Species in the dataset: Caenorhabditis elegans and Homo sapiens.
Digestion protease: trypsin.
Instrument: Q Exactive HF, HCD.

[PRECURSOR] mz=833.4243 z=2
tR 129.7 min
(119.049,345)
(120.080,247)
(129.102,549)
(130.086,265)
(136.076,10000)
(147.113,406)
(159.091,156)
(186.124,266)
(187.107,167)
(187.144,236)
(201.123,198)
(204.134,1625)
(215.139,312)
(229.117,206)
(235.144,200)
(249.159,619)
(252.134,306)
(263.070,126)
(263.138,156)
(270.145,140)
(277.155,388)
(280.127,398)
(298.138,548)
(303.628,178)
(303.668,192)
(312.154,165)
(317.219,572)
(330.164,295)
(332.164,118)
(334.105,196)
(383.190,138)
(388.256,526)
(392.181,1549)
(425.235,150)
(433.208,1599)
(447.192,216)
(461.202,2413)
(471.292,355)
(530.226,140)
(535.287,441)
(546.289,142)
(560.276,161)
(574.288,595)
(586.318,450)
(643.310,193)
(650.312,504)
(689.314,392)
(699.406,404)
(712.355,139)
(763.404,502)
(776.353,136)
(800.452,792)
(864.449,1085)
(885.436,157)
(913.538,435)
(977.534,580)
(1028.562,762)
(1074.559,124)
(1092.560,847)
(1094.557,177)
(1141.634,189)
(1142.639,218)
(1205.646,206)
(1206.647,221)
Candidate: (-17.03)-QSVYLDLTLDM(+15.99)ALGK
Conf.: secure, 99%
Close rivals: none in contention
Elemental formula: C74H120N16O25S
Monoisotopic mass: 1664.8331 Da
Precursor mass error: +0.6 ppm
Bond coverage: 12 of 14
Protein: Large ribosomal subunit protein uL1m (MRPL1, Q9BYD6)
Neutral mass: 1664.834 Da
Peak labels: y1-H2O at 129.102, y1-NH3 at 130.086, imm. Y at 136.076, y1 at 147.113, y2-H2O at 186.124, y2-NH3 at 187.107, internal LT-CO at 187.144, internal LD-CO at 201.123, y2 at 204.134, internal LT at 215.139, internal LD at 229.117, internal VY-CO at 235.144, internal YL-CO at 249.159, internal DM(+15.99) at 263.070, internal VY at 263.138, a3 at 270.145, internal YL at 277.155, b3-H2O at 280.127, b3 at 298.138, internal DLT-H2O at 312.154, y3 at 317.219, internal DLT at 330.164, internal M(+15.99)AL at 332.164, internal DM(+15.99)A at 334.105, y4 at 388.256, internal YLD at 392.181, a4 at 433.208, internal LDM(+15.99)A at 447.192, b4 at 461.202, y5-CH4SO at 471.292, y5 at 535.287, a5 at 546.289, b5 at 574.288, y6-CH4SO at 586.318, y6 at 650.312, b6 at 689.314, y7-CH4SO at 699.406, y7 at 763.404, y8-CH4SO at 800.452, y8 at 864.449, b8-H2O at 885.436, y9-CH4SO at 913.538, y9 at 977.534, y10-CH4SO at 1028.562, y10-H2O at 1074.559, y10 at 1092.560, y11 at 1205.646, y11 isotope at 1206.647